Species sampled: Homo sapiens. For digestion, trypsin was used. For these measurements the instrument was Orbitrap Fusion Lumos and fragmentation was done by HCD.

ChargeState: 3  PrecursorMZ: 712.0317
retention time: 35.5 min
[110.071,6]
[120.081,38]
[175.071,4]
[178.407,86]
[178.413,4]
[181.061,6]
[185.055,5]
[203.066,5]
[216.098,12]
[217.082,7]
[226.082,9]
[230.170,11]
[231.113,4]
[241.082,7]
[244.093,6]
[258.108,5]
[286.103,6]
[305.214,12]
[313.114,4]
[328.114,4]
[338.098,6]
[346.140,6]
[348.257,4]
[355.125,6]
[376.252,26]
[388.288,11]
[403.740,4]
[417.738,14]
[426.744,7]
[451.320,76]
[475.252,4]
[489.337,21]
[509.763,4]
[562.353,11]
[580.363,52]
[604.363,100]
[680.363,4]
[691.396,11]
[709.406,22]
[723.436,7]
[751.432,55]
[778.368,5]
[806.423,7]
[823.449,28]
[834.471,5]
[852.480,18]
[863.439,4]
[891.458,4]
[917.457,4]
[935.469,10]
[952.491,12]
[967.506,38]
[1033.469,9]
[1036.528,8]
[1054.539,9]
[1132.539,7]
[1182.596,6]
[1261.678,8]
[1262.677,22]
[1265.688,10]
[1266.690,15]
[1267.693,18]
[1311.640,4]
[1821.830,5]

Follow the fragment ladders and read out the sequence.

Taking the precursor at m/z 712.0317 with its charge of 3+, we get a neutral mass of 2133.073 Da.

In the y series, reading runs from the C-terminus and begins at water plus a proton (19.018):
y1 451.320: +432.302 = K(+304.21)
y2 580.363: +129.043 = E
y3 709.406: +129.043 = E
y4 823.449: +114.043 = N
y5 952.491: +129.042 = E
From the final y ion to the full peptide (MH+): 1181.59 = unidentified residues

Series: b; read from: N-terminus; start: a proton (1.007):
b1 376.252: +375.245 = A with the terminal +304.21
b2 489.337: +113.085 = L/I
b3 604.363: +115.026 = D
b4 751.432: +147.069 = F
b5 852.480: +101.048 = T
b6 967.506: +115.026 = D
b7 1054.539: +87.033 = S
b8 1182.596: +128.057 = Q
b9 1311.640: +129.044 = E

We match the spectrum to [TMTpro]-ALDFTDSQENEEK[TMTpro], calculated mass 2133.072 Da. These steps cannot tell L from I.

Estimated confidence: high
What each peak is: 451.32 (y1+), 580.36 (y2+), 709.41 (y3+), 823.45 (y4+), 952.49 (y5+), 376.25 (b1+), 489.34 (b2+), 604.36 (b3+), 751.43 (b4+), 852.48 (b5+), 967.51 (b6+), 1054.54 (b7+), 1182.60 (b8+), 1311.64 (b9+), 562.35 (y2-H2O+), 691.40 (y3-H2O+), 806.42 (y4-NH3+), 935.47 (y5-NH3+), 834.47 (b5-H2O+), 1036.53 (b7-H2O+), 348.26 (a1+), 723.44 (a4+), 175.07 (internal-DS-CO), 185.06 (internal-DS-H2O), 203.07 (internal-DS), 216.10 (internal-SQ), 217.08 (internal-TD), 226.08 (internal-EN-H2O), 244.09 (internal-EN), 258.11 (internal-QE), 120.08 (immonium F), 305.21 (whole tag)